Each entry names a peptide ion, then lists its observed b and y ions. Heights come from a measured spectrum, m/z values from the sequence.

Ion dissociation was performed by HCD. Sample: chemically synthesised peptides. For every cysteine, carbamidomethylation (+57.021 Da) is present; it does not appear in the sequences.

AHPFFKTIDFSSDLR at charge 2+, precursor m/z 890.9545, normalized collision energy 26
175.1190 14 y(1)
209.1033 403 b(2)
288.2030 319 y(2)
306.1561 27 b(3)
453.2245 46 b(4)
490.2620 8 y(4)
577.2940 11 y(5)
600.2929 61 b(5)
664.8459 14 y(11)++
724.3624 129 y(6)
728.3879 36 b(6)
786.9065 999 y(13)++
829.4355 9 b(7)
839.3893 72 y(7)
855.4359 51 y(14)++
942.5196 13 b(8)
952.4734 54 y(8)
1053.5211 133 y(9)
1057.5465 53 b(9)
1181.6161 88 y(10)
1328.6844 50 y(11)
1493.7059 42 b(13)
1572.8057 124 y(13)

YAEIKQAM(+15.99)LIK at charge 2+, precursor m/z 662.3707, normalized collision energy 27
147.1128 401 y(1)
235.1077 583 b(2)
260.1969 189 y(2)
364.1503 999 b(3)
373.2809 74 y(3)
402.7162 15 b(7)++
424.2571 68 y(7)++
476.2339 212 b(8)++
477.2344 231 b(4)
480.7992 251 y(8)++
520.3163 72 y(4)
532.7759 209 b(9)++
545.3204 453 y(9)++
580.8390 488 y(10)++
589.3179 75 b(10)++
591.3535 208 y(5)
605.3293 52 b(5)
719.4120 509 y(6)
733.3879 86 b(6)
804.4250 82 b(7)
847.5070 689 y(7)
951.4604 146 b(8)
960.5911 319 y(8)
1064.5444 254 b(9)
1089.6337 188 y(9)
1160.6708 30 y(10)
1177.6285 174 b(10)

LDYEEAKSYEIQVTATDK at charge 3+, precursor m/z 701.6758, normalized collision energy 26
147.1128 66 y(1)
229.1183 615 b(2)
262.1397 95 y(2)
268.1397 26 y(5)++
317.6740 28 y(6)++
363.1874 170 y(3)
381.7032 73 y(7)++
392.1816 147 b(3)
425.2031 6 b(7)++
434.2245 226 y(4)
438.2453 133 y(8)++
468.7191 7 b(8)++
502.7666 9 y(9)++
521.2242 105 b(4)
535.2722 783 y(5)
550.2507 12 b(9)++
584.2982 10 y(10)++
614.7720 200 b(10)++
634.3406 976 y(6)
650.2668 83 b(5)
671.3141 75 b(11)++
691.8618 124 y(12)++
721.3039 113 b(6)
727.3803 271 y(13)++
735.3434 100 b(12)++
762.3992 810 y(7)
784.8776 20 b(13)++
791.9016 353 y(14)++
835.4014 17 b(14)++
849.3989 50 b(7)
856.4229 446 y(15)++
875.4833 313 y(8)
921.4438 6 b(16)++
936.4309 72 b(8)
937.9545 999 y(16)++
995.4680 586 y(17)++
1004.5259 127 y(9)
1099.4943 58 b(9)
1167.5892 53 y(10)
1228.5369 439 b(10)
1254.6212 155 y(11)
1341.6208 123 b(11)
1382.7162 21 y(12)
1453.7533 14 y(13)
1469.6794 27 b(12)

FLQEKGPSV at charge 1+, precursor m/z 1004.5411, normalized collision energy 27
261.1598 84 b(2)
302.1711 25 y(3)
359.1925 63 y(4)
389.2183 410 b(3)
487.2875 630 y(5)
518.2609 728 b(4)
616.3301 270 y(6)
646.3559 696 b(5)
703.3774 999 b(6)
744.3887 182 y(7)
800.4301 63 b(7)
857.4727 40 y(8)
887.4622 203 b(8)

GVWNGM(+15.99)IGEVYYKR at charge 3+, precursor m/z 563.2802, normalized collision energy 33
157.0972 289 b(2)
175.1190 782 y(1)
303.2139 128 y(2)
315.1739 97 y(4)++
364.7081 112 y(5)++
457.7402 190 y(7)++
466.2773 365 y(3)
514.2822 246 y(8)++
587.7999 158 y(9)++
616.3106 352 y(10)++
629.3406 694 y(4)
673.3321 347 y(11)++
728.4090 377 y(5)
766.3718 167 y(12)++
815.9059 97 y(13)++
857.4516 188 y(6)
914.4730 999 y(7)
1027.5571 338 y(8)

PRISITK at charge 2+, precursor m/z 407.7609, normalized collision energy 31
147.1128 714 y(1)
227.6423 108 b(4)++
248.1605 475 y(2)
254.1611 206 b(2)
284.1843 23 b(5)++
334.7081 71 b(6)++
359.2345 19 y(6)++
361.2445 18 y(3)
367.2452 40 b(3)
448.2766 24 y(4)
454.2773 665 b(4)
561.3607 51 y(5)
567.3613 999 b(5)
668.4090 424 b(6)
717.4617 23 y(6)

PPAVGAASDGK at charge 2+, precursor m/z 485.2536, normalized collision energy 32
147.1128 210 y(1)
195.1128 82 b(2)
204.1343 785 y(2)
266.1499 121 b(3)
365.2183 110 b(4)
436.7273 999 y(10)++
477.2303 123 y(5)
493.2769 151 b(6)
605.2889 514 y(7)
704.3574 401 y(8)
766.3730 394 b(9)
775.3945 448 y(9)
872.4472 502 y(10)